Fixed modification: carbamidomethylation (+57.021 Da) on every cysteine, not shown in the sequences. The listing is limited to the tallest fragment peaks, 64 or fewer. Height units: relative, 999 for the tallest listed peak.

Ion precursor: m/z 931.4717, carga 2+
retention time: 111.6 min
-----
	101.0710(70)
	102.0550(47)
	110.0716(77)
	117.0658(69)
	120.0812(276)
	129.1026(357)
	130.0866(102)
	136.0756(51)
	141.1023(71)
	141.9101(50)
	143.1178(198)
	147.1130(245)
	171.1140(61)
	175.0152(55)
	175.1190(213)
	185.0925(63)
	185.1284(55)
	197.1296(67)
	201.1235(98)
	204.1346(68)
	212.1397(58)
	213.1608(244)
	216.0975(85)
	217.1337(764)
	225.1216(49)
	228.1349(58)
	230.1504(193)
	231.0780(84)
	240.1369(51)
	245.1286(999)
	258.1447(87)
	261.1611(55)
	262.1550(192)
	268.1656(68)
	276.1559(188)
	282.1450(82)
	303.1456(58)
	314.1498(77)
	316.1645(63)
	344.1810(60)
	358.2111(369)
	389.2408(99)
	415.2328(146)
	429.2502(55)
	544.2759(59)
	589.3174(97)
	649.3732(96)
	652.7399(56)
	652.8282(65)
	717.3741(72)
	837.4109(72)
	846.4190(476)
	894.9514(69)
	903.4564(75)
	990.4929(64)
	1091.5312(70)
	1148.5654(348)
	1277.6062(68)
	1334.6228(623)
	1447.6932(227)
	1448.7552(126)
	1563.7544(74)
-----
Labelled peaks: y1 +K (147.1130), y2 +E (276.1559), y3 +L (389.2408), y5 +AE (589.3174), y6 +Q (717.3741), y8 +CL (990.4929), y9 +T (1091.5312), y10 +G (1148.5654), y11 +E (1277.6062), y12 +G (1334.6228), y13 +L (1447.6932), y15++ +PF (846.4190), b2 +VA (171.1140), b3 +P (268.1656), b4 +F (415.2328), y1-H2O (129.1026), y1-NH3 (130.0866), y2-H2O (258.1447), y15-H2O++ (837.4109), a2 (143.1178), int APF (316.1645), int PFL (358.2111), int APFL (429.2502), int PFLGE (544.2759), imm(Q) (101.0710), imm(E) (102.0550), imm(F) (120.0812)
Peptide: VAPFLGEGTCLQAELEK, confident
Modified residues: only the fixed ones
Mass error: -0.2 ppm
Backbone bonds with an ion: 13 of 16
From protein: Arachidonate 12-lipoxygenase, 12R-type (ALOX12B, O75342)
Protein's organism: Homo sapiens
Termini: one end was not made by the enzyme
Residues whose order the peaks leave open: V1-A2, C10-L11, A13-E14

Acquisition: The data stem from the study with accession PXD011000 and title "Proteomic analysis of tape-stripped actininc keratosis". The biological source of the sample is Homo sapiens. Conditions of this sample: material: skin stratum corneum (tape strip); clinical group: normal skin. Digestion was done with trypsin. Which instrument and fragmentation? Q Exactive and HCD.